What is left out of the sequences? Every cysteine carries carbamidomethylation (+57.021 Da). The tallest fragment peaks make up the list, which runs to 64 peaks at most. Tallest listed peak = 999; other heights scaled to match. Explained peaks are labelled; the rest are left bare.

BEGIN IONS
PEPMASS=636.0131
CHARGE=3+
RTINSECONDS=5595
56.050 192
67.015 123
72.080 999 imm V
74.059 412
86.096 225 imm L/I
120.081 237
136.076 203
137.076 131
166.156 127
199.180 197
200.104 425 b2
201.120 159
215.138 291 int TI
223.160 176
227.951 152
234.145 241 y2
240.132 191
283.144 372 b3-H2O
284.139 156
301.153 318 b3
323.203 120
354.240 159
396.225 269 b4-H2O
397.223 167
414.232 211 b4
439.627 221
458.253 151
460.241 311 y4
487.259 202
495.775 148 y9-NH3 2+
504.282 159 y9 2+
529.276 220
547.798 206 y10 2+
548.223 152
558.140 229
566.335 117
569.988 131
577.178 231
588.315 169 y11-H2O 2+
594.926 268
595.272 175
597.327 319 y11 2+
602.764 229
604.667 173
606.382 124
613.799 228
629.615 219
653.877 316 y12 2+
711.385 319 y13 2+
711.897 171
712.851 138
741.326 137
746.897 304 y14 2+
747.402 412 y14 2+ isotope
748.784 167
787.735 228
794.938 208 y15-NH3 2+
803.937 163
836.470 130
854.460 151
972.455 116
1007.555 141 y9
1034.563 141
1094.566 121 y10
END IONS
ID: [Carbamyl]-GVTIADIVSPTLHVPESK
ID confidence: fairly confident
Modifications: carbamylation on the N-terminus
Molecular formula: C84H140N22O28
Calculated mass: 1905.0207 Da
Precursor error: -1.7 ppm
Cleavages seen: 10 of 17

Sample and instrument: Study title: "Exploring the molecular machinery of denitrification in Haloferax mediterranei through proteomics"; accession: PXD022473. The biological source of the sample is Haloferax mediterranei ATCC 33500. The sample: strain: R-4 (ATCC 33500); material: membrane fraction (detergent micelles); genotype: wild type; treatment: anaerobic with 50 mM nitrate (denitrifying); time: 6 days anaerobic incubation; medium: 20% salt water with 0.5% yeast extract; extract: Triton X-100 solubilised membrane proteins; method: reversed-phase peptide LC, positive ESI QTOF, Auto MS/MS. Peptides were generated by digestion with trypsin. The fragments were produced by CID.